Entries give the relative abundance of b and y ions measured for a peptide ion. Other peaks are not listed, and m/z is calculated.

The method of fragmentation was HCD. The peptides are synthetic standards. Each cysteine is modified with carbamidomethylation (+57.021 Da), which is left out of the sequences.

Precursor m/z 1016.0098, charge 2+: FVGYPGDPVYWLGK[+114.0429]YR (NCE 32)
m/z=175.119; h=5; assignment=y1
m/z=247.144; h=35; assignment=b2
m/z=304.166; h=47; assignment=b3
m/z=338.182; h=4; assignment=y2
m/z=467.229; h=3; assignment=b4
m/z=580.320; h=2; assignment=y3
m/z=637.342; h=26; assignment=y4
m/z=648.348; h=9; assignment=y9^2+
m/z=736.330; h=2; assignment=b7
m/z=750.426; h=19; assignment=y5
m/z=782.899; h=23; assignment=y12^2+
m/z=864.431; h=3; assignment=y13^2+
m/z=936.505; h=30; assignment=y6
m/z=1099.568; h=35; assignment=y7
m/z=1198.637; h=4; assignment=y8
m/z=1295.690; h=100; assignment=y9
m/z=1410.716; h=6; assignment=y10
m/z=1467.738; h=8; assignment=y11
m/z=1564.791; h=65; assignment=y12
m/z=1784.875; h=3; assignment=y14

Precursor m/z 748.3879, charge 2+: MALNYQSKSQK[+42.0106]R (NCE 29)
m/z=175.119; h=23; assignment=y1
m/z=203.085; h=59; assignment=b2
m/z=316.169; h=26; assignment=b3
m/z=345.224; h=13; assignment=y2
m/z=430.212; h=21; assignment=b4
m/z=452.254; h=3; assignment=y7^2+
m/z=473.283; h=16; assignment=y3
m/z=533.786; h=29; assignment=y8^2+
m/z=560.315; h=57; assignment=y4
m/z=590.807; h=75; assignment=y9^2+
m/z=593.275; h=16; assignment=b5
m/z=647.349; h=100; assignment=y10^2+
m/z=682.868; h=51; assignment=y11^2+
m/z=688.410; h=29; assignment=y5
m/z=721.334; h=4; assignment=b6
m/z=775.442; h=94; assignment=y6
m/z=808.366; h=2; assignment=b7
m/z=903.501; h=84; assignment=y7
m/z=936.461; h=2; assignment=b8
m/z=1066.564; h=68; assignment=y8
m/z=1151.551; h=3; assignment=b10
m/z=1180.607; h=59; assignment=y9
m/z=1293.691; h=12; assignment=y10

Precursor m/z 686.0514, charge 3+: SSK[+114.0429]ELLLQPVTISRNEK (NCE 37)
m/z=147.113; h=11; assignment=y1
m/z=175.071; h=4; assignment=b2
m/z=390.198; h=3; assignment=y3
m/z=417.209; h=6; assignment=b3
m/z=424.235; h=3; assignment=y7^2+
m/z=473.769; h=3; assignment=y8^2+
m/z=522.296; h=11; assignment=y9^2+
m/z=546.252; h=3; assignment=b4
m/z=633.331; h=16; assignment=y5
m/z=659.336; h=11; assignment=b5
m/z=746.416; h=12; assignment=y6
m/z=772.420; h=17; assignment=b6
m/z=847.463; h=52; assignment=y7
m/z=885.504; h=6; assignment=b7
m/z=946.532; h=16; assignment=y8
m/z=1013.563; h=3; assignment=b8
m/z=1043.584; h=100; assignment=y9
m/z=1171.643; h=10; assignment=y10
m/z=1284.727; h=2; assignment=y11

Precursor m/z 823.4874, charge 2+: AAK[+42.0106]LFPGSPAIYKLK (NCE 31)
m/z=143.081; h=1; assignment=b2
m/z=147.113; h=4; assignment=y1
m/z=260.197; h=3; assignment=y2
m/z=313.187; h=95; assignment=b3
m/z=388.292; h=3; assignment=y3
m/z=426.271; h=21; assignment=b4
m/z=537.321; h=5; assignment=y10^2+
m/z=551.355; h=8; assignment=y4
m/z=573.340; h=7; assignment=b5
m/z=610.856; h=3; assignment=y11^2+
m/z=664.439; h=3; assignment=y5
m/z=752.450; h=1; assignment=y13^2+
m/z=814.446; h=10; assignment=b8
m/z=832.529; h=11; assignment=y7
m/z=919.561; h=4; assignment=y8
m/z=976.583; h=7; assignment=y9
m/z=1073.635; h=100; assignment=y10
m/z=1220.704; h=33; assignment=y11
m/z=1333.788; h=14; assignment=y12

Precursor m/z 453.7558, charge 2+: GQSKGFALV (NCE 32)
m/z=118.086; h=100; assignment=y1
m/z=186.087; h=27; assignment=b2
m/z=231.170; h=33; assignment=y2
m/z=273.119; h=7; assignment=b3
m/z=338.674; h=2; assignment=b7^2+
m/z=395.216; h=1; assignment=b8^2+
m/z=401.214; h=4; assignment=b4
m/z=458.236; h=6; assignment=b5
m/z=605.304; h=16; assignment=b6
m/z=634.392; h=3; assignment=y6
m/z=676.341; h=95; assignment=b7
m/z=721.424; h=22; assignment=y7
m/z=789.425; h=20; assignment=b8

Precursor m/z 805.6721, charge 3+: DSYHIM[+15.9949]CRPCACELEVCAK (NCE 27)
m/z=147.113; h=21; assignment=y1
m/z=218.150; h=18; assignment=y2
m/z=378.181; h=26; assignment=y3
m/z=477.249; h=19; assignment=y4
m/z=503.188; h=51; assignment=b4
m/z=540.224; h=16; assignment=b8^2+
m/z=606.292; h=5; assignment=y5
m/z=616.273; h=38; assignment=b5
m/z=668.765; h=5; assignment=b10^2+
m/z=719.376; h=11; assignment=y6
m/z=746.839; h=14; assignment=y12^2+
m/z=763.308; h=9; assignment=b6
m/z=826.854; h=36; assignment=y13^2+
m/z=848.418; h=6; assignment=y7
m/z=848.820; h=26; assignment=b13^2+
m/z=900.372; h=89; assignment=y14^2+
m/z=905.362; h=17; assignment=b14^2+
m/z=956.914; h=100; assignment=y15^2+
m/z=969.884; h=58; assignment=b15^2+
m/z=1019.418; h=41; assignment=b16^2+
m/z=1025.443; h=37; assignment=y16^2+
m/z=1079.486; h=5; assignment=y9
m/z=1099.433; h=19; assignment=b17^2+
m/z=1134.952; h=10; assignment=b18^2+
m/z=1336.569; h=8; assignment=y11

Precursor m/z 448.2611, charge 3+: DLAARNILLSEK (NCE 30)
m/z=147.113; h=12; assignment=y1
m/z=229.118; h=15; assignment=b2
m/z=276.155; h=5; assignment=y2
m/z=363.187; h=18; assignment=y3
m/z=476.271; h=17; assignment=y4
m/z=522.314; h=20; assignment=y9^2+
m/z=557.833; h=100; assignment=y10^2+
m/z=589.356; h=8; assignment=y5
m/z=614.375; h=1; assignment=y11^2+
m/z=641.337; h=9; assignment=b6
m/z=754.421; h=6; assignment=b7